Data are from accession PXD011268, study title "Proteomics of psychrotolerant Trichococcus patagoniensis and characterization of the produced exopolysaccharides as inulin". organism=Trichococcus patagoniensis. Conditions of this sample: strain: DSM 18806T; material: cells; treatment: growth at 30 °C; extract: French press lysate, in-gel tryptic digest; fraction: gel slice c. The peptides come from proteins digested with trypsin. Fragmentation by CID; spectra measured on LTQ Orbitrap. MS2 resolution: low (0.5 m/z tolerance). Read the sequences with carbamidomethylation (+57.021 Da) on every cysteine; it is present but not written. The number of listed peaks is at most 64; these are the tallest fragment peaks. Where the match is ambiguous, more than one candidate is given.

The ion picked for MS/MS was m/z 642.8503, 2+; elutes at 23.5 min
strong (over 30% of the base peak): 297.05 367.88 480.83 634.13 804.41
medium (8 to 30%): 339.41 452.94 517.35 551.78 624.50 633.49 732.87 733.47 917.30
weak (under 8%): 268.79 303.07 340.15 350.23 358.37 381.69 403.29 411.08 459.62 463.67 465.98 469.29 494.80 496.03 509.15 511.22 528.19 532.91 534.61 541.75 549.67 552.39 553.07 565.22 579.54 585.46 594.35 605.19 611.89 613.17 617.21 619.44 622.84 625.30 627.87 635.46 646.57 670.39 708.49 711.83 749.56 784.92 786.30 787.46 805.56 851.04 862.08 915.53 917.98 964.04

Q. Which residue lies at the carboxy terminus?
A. R (arginine).

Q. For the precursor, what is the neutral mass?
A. In daltons, 1283.686, from (m/z − 1.00728) × 2.

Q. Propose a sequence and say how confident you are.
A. [Gln->pyro-Glu]-QANAIASETLKR
Assignment confidence: 99%

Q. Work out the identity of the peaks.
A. y(7) 804.41; precursor-H2O^2 634.13; b(3) 297.05; y(6) 733.47; y(4) 517.35; y(10)^2 551.78; y(8) 917.30; y(7) 13C 805.56; y(2) 303.07; y(7)-NH3 787.46; y(7)-H2O 786.30; a(4) 340.15; b(4)-H2O 350.23

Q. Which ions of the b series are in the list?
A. b3.

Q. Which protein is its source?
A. Tryptophan--tRNA ligase (trpS, A0A2T5IQZ5), residues 310 to 321.